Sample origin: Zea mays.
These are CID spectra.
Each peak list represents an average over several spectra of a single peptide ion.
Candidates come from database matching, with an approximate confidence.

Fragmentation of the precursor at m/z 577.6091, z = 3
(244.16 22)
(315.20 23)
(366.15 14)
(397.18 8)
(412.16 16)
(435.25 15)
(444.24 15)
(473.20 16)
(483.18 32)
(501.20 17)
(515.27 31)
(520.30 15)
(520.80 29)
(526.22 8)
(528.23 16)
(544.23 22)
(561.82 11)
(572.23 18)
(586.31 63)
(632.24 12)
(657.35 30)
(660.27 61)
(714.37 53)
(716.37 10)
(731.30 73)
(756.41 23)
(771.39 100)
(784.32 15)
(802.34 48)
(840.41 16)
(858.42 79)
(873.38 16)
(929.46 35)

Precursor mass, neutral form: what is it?
It is 1729.805 Da, since (m/z − 1.00728) × 3 gives that value.

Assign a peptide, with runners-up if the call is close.
MVSGGGGGGAAASGGAAAEAPK
Confidence in the match: 99%
Next best: none in contention

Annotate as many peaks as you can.
y2 244.16
y3 315.20
y4 444.24
y5 515.27
y6 586.31
y7 657.35
y8 714.37
y9 771.39
y10 858.42
y11 929.46
b9 660.27
b10 731.30
b11 802.34
b12 873.38
y10-H2O 840.41
b11-H2O 784.32

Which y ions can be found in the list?
y2, y3, y4, y5, y6, y7, y8, y9, y10 and y11.

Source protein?
Large ribosomal subunit protein P3 (RPP3A, O24413), residues 78 to 99.

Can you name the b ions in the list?
b9, b10, b11 and b12.

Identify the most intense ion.
m/z 771.39 is y9: the last 9 residues (GGAAAEAPK), charge 1+.